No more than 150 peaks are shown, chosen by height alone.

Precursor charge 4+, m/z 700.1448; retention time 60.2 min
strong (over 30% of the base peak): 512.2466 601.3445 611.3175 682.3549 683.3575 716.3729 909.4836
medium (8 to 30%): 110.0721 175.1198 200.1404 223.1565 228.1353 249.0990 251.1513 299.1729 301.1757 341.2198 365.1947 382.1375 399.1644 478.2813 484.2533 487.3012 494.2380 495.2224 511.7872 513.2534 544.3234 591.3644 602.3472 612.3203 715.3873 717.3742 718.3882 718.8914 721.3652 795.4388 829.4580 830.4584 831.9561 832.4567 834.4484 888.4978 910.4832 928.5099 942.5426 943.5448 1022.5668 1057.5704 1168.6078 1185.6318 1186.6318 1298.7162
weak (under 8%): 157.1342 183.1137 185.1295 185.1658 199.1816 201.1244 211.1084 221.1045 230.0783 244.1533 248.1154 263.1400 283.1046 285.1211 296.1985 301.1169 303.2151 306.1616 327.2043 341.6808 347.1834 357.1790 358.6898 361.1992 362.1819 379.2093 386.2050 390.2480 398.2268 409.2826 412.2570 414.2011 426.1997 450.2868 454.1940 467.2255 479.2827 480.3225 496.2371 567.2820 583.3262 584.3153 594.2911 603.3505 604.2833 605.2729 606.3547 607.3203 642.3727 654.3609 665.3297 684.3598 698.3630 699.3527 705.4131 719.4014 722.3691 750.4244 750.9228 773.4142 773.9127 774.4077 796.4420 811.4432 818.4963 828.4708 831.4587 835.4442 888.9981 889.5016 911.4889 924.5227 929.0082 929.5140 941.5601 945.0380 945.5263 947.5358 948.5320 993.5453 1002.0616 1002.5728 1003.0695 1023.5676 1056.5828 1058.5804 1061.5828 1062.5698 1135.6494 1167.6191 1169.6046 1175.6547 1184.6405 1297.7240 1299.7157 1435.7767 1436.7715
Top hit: [+42.0106]-GADNLVAINLIVQHIQDILNGGPSKR
P(correct): 90%
Molecular formula: C122H205N37O38 | Precursor mass error: +9.1 ppm | Share of listed intensity explained: 28% | Source protein: Uridine-cytidine kinase 2 (UCK2, Q9BZX2) | Taxon: Homo sapiens | Precursor neutral mass: 2796.550 Da | Order not shown by the fragments: G1-H14
Assignments: Imm-H (110.0721), y1+ (175.1198), y4++ (244.1533), int AIN (299.1729), int ADN (301.1169), y6++ (301.1757), y2+ (303.2151), int NLV (327.2043), int INL (341.2198), int IQD (357.1790), int VQH (365.1947), int QHI (379.2093), b4-H2O+ (382.1375), y3+ (390.2480), int AINL (412.2570), int ADNL (414.2011), int IVQH (478.2813), int IVQH 13C (479.2827), y4+ (487.3012), int HIQD (494.2380), b5-H2O+ (495.2224), y5+ (544.3234), y6-NH3+ (584.3153), b6-H2O+ (594.2911), y6+ (601.3445), y6+ 13C (602.3472), y6+ 13C2 (603.3505), b7-H2O+ (665.3297), y7-NH3+ (698.3630), y7+ (715.3873), y14-NH3++ (773.4142), y14-NH3++ 13C (773.9127), y14-NH3++ 13C2 (774.4077), y8-NH3+ (811.4432), y8+ (828.4708), y9-NH3+ (924.5227), y9+ (941.5601), y10+ (1056.5828), y11-NH3+ (1167.6191), y11+ (1184.6405), y12+ (1297.7240)

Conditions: The sample derives from Homo sapiens. Protein digestion was performed with trypsin. Spectra were acquired by HCD fragmentation.